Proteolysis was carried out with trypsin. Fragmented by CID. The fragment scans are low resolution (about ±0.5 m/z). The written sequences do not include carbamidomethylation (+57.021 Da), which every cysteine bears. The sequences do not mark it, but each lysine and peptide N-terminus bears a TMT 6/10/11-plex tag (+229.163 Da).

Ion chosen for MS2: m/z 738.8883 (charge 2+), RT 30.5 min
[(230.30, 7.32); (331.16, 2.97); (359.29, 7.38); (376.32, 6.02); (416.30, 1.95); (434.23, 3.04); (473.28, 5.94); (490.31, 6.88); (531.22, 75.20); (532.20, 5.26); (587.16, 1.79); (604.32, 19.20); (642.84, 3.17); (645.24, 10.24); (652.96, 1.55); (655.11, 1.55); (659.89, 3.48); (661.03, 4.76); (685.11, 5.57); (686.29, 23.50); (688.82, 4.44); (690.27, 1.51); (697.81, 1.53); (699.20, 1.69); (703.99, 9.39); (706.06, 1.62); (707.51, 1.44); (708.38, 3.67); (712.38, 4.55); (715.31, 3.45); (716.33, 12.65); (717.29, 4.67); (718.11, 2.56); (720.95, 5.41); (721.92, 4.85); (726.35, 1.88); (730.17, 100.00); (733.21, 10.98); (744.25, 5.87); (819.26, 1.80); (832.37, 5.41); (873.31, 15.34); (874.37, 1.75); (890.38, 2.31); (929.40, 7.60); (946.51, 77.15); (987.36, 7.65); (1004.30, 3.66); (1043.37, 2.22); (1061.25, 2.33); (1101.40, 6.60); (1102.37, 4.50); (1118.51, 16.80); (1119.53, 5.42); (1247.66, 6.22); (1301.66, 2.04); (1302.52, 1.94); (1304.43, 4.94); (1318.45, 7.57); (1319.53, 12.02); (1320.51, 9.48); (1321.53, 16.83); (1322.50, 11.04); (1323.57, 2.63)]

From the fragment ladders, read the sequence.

Taking the precursor at m/z 738.8883 with its charge of 2+, we get a neutral mass of 1475.762 Da.

The y series is read from the C-terminus and starts from water plus a proton (19.018):
y1 376.32: +357.30 = K(+229.16)
y2 490.31: +113.99 = N
y3 604.32: +114.01 = N
y4 733.21: +128.89 = E
y5 832.37: +99.16 = V
y6 946.51: +114.14 = N
y8 1118.51: +172.00 = a gap (could be A + T, or D + G, in either order)
Step from the final y ion to the whole peptide (MH+): 358.26 = E with the terminal +229.16

b series | from N-terminus | start H+ (1.007):
b ion 531.22: +530.21 = a gap (could be D + W, after taking off the terminal +229.16, in either order)
b ion 645.24: +114.02 = N
b ion 744.25: +99.01 = V
b ion 873.31: +129.06 = E
b ion 987.36: +114.05 = N
Last b -> MH+ - H2O (whole peptide): 471.40 = a gap (could be K(+229.16) + N, in either order)

So far the sequence reads E[172.00]NVENNK, with masses in place of the unread parts.

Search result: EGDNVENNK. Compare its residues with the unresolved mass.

- GD: calculated 172.048, observed 172.00
Calculated mass 1475.762 Da; observed 1475.762 Da.

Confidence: very strong, 99%
Marked peaks: 331.16 a1, 376.32 y1, 473.28 y2-NH3, 490.31 y2, 531.22 b3, 532.20 b3 iso1, 604.32 y3, 645.24 b4, 715.31 y4-H2O, 716.33 y4-NH3 or a5, 726.35 b5-H2O, 730.17 precursor-H2O++, 733.21 y4, 744.25 b5, 832.37 y5, 873.31 b6, 874.37 b6 iso1, 929.40 y6-NH3, 946.51 y6, 987.36 b7, 1118.51 y8, 1119.53 y8 iso1